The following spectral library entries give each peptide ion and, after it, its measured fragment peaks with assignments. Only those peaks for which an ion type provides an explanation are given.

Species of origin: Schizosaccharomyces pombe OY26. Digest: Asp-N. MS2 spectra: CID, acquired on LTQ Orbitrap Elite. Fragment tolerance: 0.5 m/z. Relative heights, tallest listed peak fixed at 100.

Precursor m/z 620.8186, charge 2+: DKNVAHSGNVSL
m/z 219.05 I 14 = y2
m/z 226.08 I 15 = b2-H2O
m/z 244.09 I 8 = b2
m/z 330.18 I 7 = a3
m/z 358.17 I 19 = b3
m/z 429.32 I 6 = a4
m/z 439.36 I 7 = b4-H2O
m/z 440.19 I 15 = b4-NH3
m/z 457.25 I 16 = b4
m/z 489.28 I 38 = y5
m/z 510.26 I 6 = b5-H2O
m/z 511.91 I 100 = b10(2+)
m/z 528.32 I 18 = b5
m/z 529.29 I 8 = b5+i
m/z 555.48 I 87 = b11(2+)
m/z 559.29 I 7 = y6-NH3
m/z 563.32 I 20 = y11(2+)
m/z 576.40 I 17 = y6
m/z 637.34 I 6 = a6
m/z 647.35 I 6 = b6-H2O
m/z 665.33 I 56 = b6
m/z 666.34 I 16 = b6+i
m/z 695.36 I 6 = y7-H2O
m/z 713.33 I 47 = y7
m/z 714.36 I 15 = y7+i
m/z 734.41 I 8 = b7-H2O
m/z 752.35 I 19 = b7
m/z 766.37 I 8 = y8-H2O
m/z 784.38 I 42 = y8
m/z 785.40 I 16 = y8+i
m/z 809.34 I 7 = b8
m/z 866.41 I 5 = y9-NH3
m/z 883.44 I 12 = y9
m/z 884.55 I 6 = y9+i
m/z 923.43 I 14 = b9
m/z 924.47 I 6 = b9+i
m/z 997.47 I 29 = y10
m/z 998.49 I 12 = y10+i
m/z 1005.47 I 9 = b10-NH3
m/z 1022.48 I 34 = b10
m/z 1023.46 I 14 = b10+i
Chance of being right: 99%

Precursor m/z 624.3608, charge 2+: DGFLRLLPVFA
m/z 237.09 I 15 = y2
m/z 433.24 I 72 = y4 or b4
m/z 506.53 I 11 = b9(2+)
m/z 546.37 I 5 = y5
m/z 579.89 I 62 = b10(2+)
m/z 815.52 I 100 = y7
m/z 816.46 I 30 = y7+i
m/z 1011.52 I 21 = b9
m/z 1012.54 I 12 = b9+i
Chance of being right: 99%

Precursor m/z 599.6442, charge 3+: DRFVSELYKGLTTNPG
m/z 173.12 I 5 = y2
m/z 489.42 I 2 = y5
m/z 654.97 I 11 = b11(2+)
m/z 705.59 I 5 = b12(2+)
m/z 734.46 I 3 = b6
m/z 747.00 I 6 = b13-H2O(2+)
m/z 756.08 I 7 = b13(2+)
m/z 804.75 I 20 = b14-NH3(2+)
m/z 813.11 I 100 = b14(2+)
m/z 847.58 I 3 = b7
m/z 1010.45 I 4 = b8
m/z 1011.53 I 2 = b8+i
Chance of being right: 99%